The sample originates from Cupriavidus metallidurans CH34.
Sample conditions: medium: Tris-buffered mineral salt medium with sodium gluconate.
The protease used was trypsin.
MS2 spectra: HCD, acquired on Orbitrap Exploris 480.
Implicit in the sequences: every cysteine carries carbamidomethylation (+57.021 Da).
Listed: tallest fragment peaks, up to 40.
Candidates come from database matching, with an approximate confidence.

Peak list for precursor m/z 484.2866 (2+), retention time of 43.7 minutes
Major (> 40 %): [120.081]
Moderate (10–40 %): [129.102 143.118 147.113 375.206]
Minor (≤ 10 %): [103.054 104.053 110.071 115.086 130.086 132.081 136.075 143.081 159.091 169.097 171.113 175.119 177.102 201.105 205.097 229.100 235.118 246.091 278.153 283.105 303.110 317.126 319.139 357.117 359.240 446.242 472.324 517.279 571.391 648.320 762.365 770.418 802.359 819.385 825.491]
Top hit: AAGGS(-h2o)AVLLAR 35%; something unlisted 65%
Measured neutral mass: 966.559 Da
Peak identities:
115.086 a2
143.081 b2
175.119 y1
359.240 y3
472.324 y4
571.391 y5
825.491 y9